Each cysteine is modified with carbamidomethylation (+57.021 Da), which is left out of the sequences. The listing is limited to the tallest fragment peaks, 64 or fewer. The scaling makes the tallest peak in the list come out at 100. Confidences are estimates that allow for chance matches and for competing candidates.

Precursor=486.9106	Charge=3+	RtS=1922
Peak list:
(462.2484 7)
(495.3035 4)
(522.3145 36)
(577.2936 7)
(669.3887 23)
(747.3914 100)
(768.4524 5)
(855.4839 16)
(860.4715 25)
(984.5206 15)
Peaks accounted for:
m/z 522.31: y4
m/z 669.39: y5 +F
m/z 768.45: y6 +V
m/z 855.48: y7 +S
m/z 984.52: y8 +E
What it could be:
1. AGQSMESVFPHLR | 90%
Formula: C63H99N19O19S
Monoisotopic mass: 1457.7085 Da
Explained intensity: 40%
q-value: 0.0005
Order not fixed by the main ion series: A1-M5, P10-R13

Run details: Origin (species): Arabidopsis thaliana. Sample conditions: strain: Col-0; time: 2.5 weeks growth; medium: soil, 16 hour photoperiod. The peptides result from digestion with trypsin. Mass spectrometer: Q Exactive.